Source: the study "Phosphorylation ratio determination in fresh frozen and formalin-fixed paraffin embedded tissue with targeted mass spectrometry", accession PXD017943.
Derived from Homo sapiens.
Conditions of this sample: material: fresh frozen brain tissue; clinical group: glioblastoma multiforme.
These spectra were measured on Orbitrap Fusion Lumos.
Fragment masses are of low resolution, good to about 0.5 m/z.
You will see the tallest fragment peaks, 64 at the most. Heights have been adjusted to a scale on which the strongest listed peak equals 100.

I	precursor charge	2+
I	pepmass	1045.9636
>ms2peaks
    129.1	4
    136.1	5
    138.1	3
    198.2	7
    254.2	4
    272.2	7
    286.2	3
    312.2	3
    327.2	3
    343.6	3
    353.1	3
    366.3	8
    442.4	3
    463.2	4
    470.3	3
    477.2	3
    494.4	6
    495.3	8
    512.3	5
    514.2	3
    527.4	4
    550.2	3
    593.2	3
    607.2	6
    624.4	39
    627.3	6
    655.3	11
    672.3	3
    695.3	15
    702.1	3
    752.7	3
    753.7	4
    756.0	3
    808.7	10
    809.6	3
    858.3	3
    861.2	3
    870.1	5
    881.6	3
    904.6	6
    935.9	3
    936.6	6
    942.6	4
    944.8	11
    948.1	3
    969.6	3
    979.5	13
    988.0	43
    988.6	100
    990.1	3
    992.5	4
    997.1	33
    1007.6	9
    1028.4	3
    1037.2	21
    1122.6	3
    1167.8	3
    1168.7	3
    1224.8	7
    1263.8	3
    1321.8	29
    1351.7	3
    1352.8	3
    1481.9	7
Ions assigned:
mz,ion
272.2,y2
470.3,y4
527.4,y5
624.4,y6
695.3,y7
808.7,y8
936.6,y9
1007.6,y10
1167.8,y11
1224.8,y12
1321.8,y13
1481.9,y14
870.1,y16^2+
353.1,b3
904.6,y17-H3PO4^2+
944.8,y17-H2O^2+
463.2,b4-H2O
512.3,b5-H3PO4
593.2,b5-NH3
672.3,b6-H3PO4
997.1,prec-H3PO4^2+
1037.2,prec-H2O^2+
809.6,y8 M+1
1168.7,y11 M+1
Leading candidate: QGS[Phospho]KEC[Carbamidomethyl]PGC[Carbamidomethyl]AQLAPGPTPR (prob. 0.99)
Chemical formula: C82H136N27O31PS2
Calculated monoisotopic mass: 2089.9075 Da
Precursor mass error: +2.5 ppm
Matched intensity: 44%
Bond coverage: 13 of 18
Protein match: NMDA receptor synaptonuclear signaling and neuronal migration factor (NSMF, Q6X4W1)
Protein positions: 162-180
Protein's organism: Homo sapiens